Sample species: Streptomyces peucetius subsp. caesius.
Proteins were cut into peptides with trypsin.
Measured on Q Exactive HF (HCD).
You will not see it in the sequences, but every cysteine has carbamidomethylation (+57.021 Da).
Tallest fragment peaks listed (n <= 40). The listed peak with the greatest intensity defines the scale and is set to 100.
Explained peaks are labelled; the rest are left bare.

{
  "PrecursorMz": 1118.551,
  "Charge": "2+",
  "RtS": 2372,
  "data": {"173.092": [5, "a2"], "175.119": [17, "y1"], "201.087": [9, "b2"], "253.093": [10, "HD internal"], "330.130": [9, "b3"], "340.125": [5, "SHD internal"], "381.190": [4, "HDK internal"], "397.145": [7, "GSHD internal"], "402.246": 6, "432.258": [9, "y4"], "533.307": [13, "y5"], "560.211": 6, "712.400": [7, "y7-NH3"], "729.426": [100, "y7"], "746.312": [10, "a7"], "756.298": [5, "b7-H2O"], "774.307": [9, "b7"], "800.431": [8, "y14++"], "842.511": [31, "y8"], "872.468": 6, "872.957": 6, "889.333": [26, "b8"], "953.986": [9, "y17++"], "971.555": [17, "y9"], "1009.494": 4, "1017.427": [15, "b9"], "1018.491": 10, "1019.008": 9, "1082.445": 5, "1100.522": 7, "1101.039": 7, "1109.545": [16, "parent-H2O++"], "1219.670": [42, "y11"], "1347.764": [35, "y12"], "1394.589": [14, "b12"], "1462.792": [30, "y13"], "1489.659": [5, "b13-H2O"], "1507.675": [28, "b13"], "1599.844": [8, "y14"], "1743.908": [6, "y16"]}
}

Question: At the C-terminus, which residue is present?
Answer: Arginine, i.e. R.

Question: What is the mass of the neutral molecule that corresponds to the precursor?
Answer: In daltons, 2235.087, from (m/z − 1.00728) × 2.

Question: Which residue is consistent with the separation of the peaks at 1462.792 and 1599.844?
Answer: Difference 137.052, in line with histidine (H) (residue mass 137.059).

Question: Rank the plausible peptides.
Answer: AEEYGSHDKTFEIPVTGTVR, probability 0.99

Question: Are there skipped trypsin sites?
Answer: Yes, 1; the enzyme did not cut after K9.

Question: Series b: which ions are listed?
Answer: b2, b3, b7, b8, b9, b12 and b13.

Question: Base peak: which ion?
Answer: m/z 729.426, ion y7, the last 7 residues (PVTGTVR), charge 1+.